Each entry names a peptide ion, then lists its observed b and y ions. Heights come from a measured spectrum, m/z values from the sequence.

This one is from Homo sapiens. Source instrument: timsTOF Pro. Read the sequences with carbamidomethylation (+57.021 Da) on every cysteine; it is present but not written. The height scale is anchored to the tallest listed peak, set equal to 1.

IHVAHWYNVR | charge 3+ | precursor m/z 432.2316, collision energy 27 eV
251.150: 0.409 "b2";
274.187: 0.232 "y2";
350.219: 0.308 "b3";
388.230: 0.318 "y3";
421.256: 0.242 "b4";
437.720: 0.313 "y6++";
473.238: 0.288 "y7++";
522.772: 0.252 "y8++";
551.294: 1.000 "y4";
558.315: 0.111 "b5";
591.302: 0.429 "y9++";
737.373: 0.455 "y5";
874.432: 0.263 "y6";
945.469: 0.066 "y7"

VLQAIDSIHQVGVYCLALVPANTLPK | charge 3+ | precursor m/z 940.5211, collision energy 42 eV
244.166: 0.553 "y2";
341.218: 0.283 "b3";
412.255: 0.340 "b4";
458.297: 0.472 "y4";
525.340: 0.384 "b5";
553.304: 0.409 "b10++";
631.349: 0.887 "b12++";
640.366: 0.164 "b6";
680.883: 0.403 "b13++";
730.403: 0.396 "y13++";
740.430: 1.000 "y7";
762.414: 0.585 "b14++";
839.499: 0.604 "y8";
840.483: 0.132 "b8";
842.430: 0.384 "b15++";
898.972: 0.396 "b16++";
934.490: 0.333 "b17++";
952.583: 0.289 "y9";
977.541: 0.076 "b9";
990.540: 0.528 "y18++";
991.032: 0.258 "b18++";
1023.620: 0.396 "y10";
1090.599: 0.503 "y20++";
1105.600: 0.182 "b10";
1136.704: 0.352 "y11";
1204.654: 0.271 "y22++";
1204.668: 0.069 "b11";
1232.157: 0.283 "b23++";
1240.172: 0.239 "y23++";
1261.690: 0.189 "b12";
1288.699: 0.296 "b24++";
1296.734: 0.157 "y12";
1360.744: 0.157 "y25++";
1360.758: 0.264 "b13";
1523.822: 0.138 "b14";
1615.888: 0.151 "y15"

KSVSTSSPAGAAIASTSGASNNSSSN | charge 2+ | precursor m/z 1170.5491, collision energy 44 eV
315.203: 0.593 "b3";
590.314: 1.000 "b6";
622.243: 0.583 "y6";
677.346: 0.330 "b7";
709.275: 0.539 "y7";
837.333: 0.341 "y9";
845.436: 0.571 "b9";
973.495: 0.308 "b11";
1025.413: 0.517 "y11";
1044.532: 0.417 "b12";
1112.445: 0.319 "y12";
1157.616: 0.132 "b13";
1183.482: 0.110 "y13";
1228.653: 0.264 "b14";
1296.566: 0.769 "y14";
1315.685: 0.450 "b15"